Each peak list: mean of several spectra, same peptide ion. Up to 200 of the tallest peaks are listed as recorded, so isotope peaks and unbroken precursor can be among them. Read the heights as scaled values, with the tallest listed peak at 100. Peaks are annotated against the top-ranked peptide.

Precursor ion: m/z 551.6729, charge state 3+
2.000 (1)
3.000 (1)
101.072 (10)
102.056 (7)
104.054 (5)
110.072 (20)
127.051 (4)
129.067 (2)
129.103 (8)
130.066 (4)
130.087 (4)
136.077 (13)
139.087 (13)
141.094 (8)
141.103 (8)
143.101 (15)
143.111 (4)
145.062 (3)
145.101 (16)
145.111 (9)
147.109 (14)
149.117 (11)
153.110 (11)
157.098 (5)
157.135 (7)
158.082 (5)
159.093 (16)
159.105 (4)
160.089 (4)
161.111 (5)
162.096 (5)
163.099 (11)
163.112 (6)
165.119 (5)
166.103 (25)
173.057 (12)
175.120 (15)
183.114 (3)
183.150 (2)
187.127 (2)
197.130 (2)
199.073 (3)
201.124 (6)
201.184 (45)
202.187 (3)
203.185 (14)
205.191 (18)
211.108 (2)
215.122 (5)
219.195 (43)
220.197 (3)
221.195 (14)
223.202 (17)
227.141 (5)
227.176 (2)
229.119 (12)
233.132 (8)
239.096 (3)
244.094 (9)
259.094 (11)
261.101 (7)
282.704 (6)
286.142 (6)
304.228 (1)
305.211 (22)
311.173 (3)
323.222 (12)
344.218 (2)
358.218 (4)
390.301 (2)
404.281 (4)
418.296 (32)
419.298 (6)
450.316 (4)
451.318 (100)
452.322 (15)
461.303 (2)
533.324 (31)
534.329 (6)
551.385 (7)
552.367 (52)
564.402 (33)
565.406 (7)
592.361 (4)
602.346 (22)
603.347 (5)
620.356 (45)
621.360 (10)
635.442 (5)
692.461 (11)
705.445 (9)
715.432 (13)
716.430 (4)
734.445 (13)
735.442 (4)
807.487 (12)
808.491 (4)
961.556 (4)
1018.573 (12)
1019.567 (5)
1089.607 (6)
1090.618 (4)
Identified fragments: y(1) +K[+304.2054] (451.318), y(2) +L (564.402), y(2)^2+ (282.704), y(3) +A (635.442), y(4) +G (692.461), y(5) +D (807.487), b(1) +[+304.2054]-L (418.296), b(2) +N[+0.9840] (533.324), b(3) +S (620.356), b(6) +LLD (961.556), b(7) +G (1018.573), b(8) +A (1089.607), b(3)-H2O (602.346), b(4)-H2O (715.432), a(1) (390.301), a(3) (592.361), int(DGA) (244.094), int(LDG) (286.142), tag ion (305.211), b(1) M+1 (419.298), y(1) M+1 (452.322), b(2) M+1 (534.329), y(2) M+1 (565.406), b(3)-H2O M+1 (603.347), b(3) M+1 (621.360), b(4)-H2O M+1 (716.430), y(5) M+1 (808.491), b(7) M+1 (1019.567), b(8) M+1 (1090.618)
Possible identities:
  [+304.2054]-LN[+0.9840]SLLDGALK[+304.2054]	0.99
Formula: C60[13C]14H129N17[15N]2O22
Theoretical neutral mass: 1651.9970 Da
Share of listed intensity explained: 40%

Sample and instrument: The sample analysed here came from Escherichia coli. Fragmentation = HCD.